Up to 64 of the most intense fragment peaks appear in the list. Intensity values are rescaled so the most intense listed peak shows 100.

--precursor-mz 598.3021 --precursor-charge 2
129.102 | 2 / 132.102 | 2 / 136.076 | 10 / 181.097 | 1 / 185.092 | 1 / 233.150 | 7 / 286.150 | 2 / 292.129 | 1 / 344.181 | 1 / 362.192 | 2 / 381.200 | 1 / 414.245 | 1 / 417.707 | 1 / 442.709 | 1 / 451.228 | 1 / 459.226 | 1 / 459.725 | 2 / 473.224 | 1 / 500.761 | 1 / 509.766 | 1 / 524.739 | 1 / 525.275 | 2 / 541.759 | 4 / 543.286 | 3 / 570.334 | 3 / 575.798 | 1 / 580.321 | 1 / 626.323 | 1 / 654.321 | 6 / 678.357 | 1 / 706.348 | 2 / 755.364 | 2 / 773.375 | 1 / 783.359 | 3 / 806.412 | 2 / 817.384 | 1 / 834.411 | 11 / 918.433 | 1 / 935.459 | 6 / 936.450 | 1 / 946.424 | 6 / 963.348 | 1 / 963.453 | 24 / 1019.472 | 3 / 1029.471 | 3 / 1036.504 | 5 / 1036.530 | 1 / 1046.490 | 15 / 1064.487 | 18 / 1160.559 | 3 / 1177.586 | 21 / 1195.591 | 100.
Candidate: REKEYQETI (confidence 99%)
Mods: none; Chemical formula: C51H82N14O19; Precursor error: +1.3 ppm; Intensity explained: 75%; Bonds covered: 7 of 8; Protein: Non-homologous end joining factor IFFO1 (IFFO1, Q0D2I5); Residues: 469-477; Organism: Homo sapiens
Ion assignments: 132.102 (y1), 136.076 (immonium Y), 233.150 (y2), 286.150 (b2), 344.181 (y3-H2O), 362.192 (y3), 414.245 (b3), 417.707 (b6++), 473.224 (y4-NH3), 525.275 (b4-H2O), 543.286 (b4), 678.357 (a5), 706.348 (b5), 806.412 (a6), 817.384 (b6-NH3), 834.411 (b6), 935.459 (a7), 946.424 (b7-NH3), 963.453 (b7), 1036.504 (a8), 1046.490 (b8-H2O), 1064.487 (b8), 1195.591 (parent)

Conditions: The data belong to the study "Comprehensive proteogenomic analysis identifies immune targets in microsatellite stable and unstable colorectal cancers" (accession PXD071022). The sample was taken from Homo sapiens. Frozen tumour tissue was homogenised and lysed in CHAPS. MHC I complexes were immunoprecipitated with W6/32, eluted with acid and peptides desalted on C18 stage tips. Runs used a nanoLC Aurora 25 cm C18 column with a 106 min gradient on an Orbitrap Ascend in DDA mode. The sample: material: primary tumor tissue (large intestine); clinical group: mucinous adenocarcinoma; extract: HLA class I peptides (W6/32 immunoprecipitation). Protease treatment was omitted before the peptides were measured. The mass spectrometer was Orbitrap Ascend.